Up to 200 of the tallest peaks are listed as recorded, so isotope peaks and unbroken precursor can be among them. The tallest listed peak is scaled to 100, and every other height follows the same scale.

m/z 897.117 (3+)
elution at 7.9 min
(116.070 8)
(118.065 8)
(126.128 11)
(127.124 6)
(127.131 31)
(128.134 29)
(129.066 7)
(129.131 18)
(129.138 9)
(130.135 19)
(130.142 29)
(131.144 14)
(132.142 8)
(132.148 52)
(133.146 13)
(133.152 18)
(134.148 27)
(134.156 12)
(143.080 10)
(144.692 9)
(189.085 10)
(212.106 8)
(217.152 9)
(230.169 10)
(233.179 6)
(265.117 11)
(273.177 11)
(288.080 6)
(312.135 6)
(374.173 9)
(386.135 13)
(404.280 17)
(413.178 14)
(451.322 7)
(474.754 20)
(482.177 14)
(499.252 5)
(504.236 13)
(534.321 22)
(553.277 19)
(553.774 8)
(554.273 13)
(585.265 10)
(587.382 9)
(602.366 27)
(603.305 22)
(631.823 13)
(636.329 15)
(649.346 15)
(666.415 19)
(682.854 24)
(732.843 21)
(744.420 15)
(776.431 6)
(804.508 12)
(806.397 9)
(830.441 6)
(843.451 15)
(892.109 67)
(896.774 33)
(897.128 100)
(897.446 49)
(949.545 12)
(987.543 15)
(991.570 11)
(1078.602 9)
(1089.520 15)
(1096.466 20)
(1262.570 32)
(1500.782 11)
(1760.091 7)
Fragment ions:
451.322  y1 +K(tmtpro)
666.415  y3 +TN
949.545  y5 +PW
1078.602  y6 +E
806.397  b4
504.236  b6²⁺ +NS
603.305  b8²⁺ +VV
631.823  b9²⁺ +G
732.843  b11²⁺ +SD
1089.520  b7-NH3
126.128  reporter ion
127.124  reporter ion
127.131  reporter ion
128.134  reporter ion
129.131  reporter ion
129.138  reporter ion
130.135  reporter ion
130.142  reporter ion
131.144  reporter ion
132.142  reporter ion
132.148  reporter ion
133.146  reporter ion
133.152  reporter ion
134.148  reporter ion
134.156  reporter ion
Suggested sequence: (tmtpro)-DRDDNSVVGSDFEPWTNK(tmtpro)
Certainty: almost certain
Modified residues: a TMTpro tag on the N-terminus and a TMTpro tag on K18; Formula: C104[13C]14H179N27[15N]4O40; Calculated monoisotopic mass: 2688.3277 Da; Backbone bonds with an ion: 9 of 17; Taxon: Homo sapiens; Residues whose order the peaks leave open: D1-D4, N5-S6, S10-D11, P14-W15, T16-N17

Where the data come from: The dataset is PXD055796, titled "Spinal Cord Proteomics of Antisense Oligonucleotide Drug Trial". The origin of the sample is Homo sapiens. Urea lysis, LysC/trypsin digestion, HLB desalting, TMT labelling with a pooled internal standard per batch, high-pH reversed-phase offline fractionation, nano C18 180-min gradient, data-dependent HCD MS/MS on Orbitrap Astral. Sample conditions: run type: fraction series; material: spinal cord tissue; extract: high-pH reversed-phase peptide fraction; fraction: 60. Digestion was done with trypsin. The instrument was Orbitrap Astral, and the fragmentation method was HCD.